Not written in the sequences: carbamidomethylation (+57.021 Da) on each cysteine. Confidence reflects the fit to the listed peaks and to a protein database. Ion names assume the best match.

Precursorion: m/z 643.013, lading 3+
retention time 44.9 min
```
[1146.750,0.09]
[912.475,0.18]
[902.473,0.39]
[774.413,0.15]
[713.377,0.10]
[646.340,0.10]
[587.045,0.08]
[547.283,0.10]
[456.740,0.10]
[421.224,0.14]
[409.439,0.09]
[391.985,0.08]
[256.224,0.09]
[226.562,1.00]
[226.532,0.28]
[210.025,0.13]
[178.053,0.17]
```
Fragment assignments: y5 547.283, y6 646.340, y8 774.413, y10 902.473, b6 713.377, b7^2+ 421.224, b8 912.475, b8^2+ 456.740
Ranked matches: {"NEKVEIQAIGAGAVNQASK": "high"}
Molecular formula: C81H139N25O29
Theoretical neutral mass: 1926.0171 Da
Matched intensity: 39%
Bonds covered: 7 of 18
From protein: Stage V sporulation protein S (CBS1_00180, A0ABX5QQ55)
Location: 26-44
Measured neutral mass: 1926.017 Da

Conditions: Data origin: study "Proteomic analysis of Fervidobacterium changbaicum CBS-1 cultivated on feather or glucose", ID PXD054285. The specimen is from Fervidobacterium changbaicum. Sample conditions: strain: CBS-1; genome: CP026721. Cleaved with trypsin. Instrument for these spectra: Orbitrap Exploris 480.